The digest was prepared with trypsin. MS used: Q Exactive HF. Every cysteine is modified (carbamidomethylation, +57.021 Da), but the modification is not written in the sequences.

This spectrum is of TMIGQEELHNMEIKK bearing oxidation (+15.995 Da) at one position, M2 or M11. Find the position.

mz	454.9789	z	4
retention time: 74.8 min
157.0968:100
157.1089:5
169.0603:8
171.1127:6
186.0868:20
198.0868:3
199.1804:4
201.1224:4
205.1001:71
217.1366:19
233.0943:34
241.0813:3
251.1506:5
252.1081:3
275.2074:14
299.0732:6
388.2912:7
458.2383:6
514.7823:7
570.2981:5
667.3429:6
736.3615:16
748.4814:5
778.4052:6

M11 is the modified position, so the peptide reads TMIGQEELHNM[+15.9949]EIKK. It is M11, and not M2, that fits b2 at 233.0943, y8(2+) at 514.7823 and y12(2+) at 736.3615.

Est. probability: 99%
Fragment assignments:
m/z 205.1001: a2
m/z 233.0943: b2
m/z 186.0868: internal GQ
m/z 736.3615: y12(2+)
m/z 275.2074: y2
m/z 514.7823: y8(2+)
m/z 388.2912: y3
m/z 458.2383: y7(2+)
m/z 778.4052: y6
m/z 171.1127: internal IG
m/z 251.1506: internal LH
m/z 570.2981: y9-H2O(2+)
m/z 252.1081: internal HN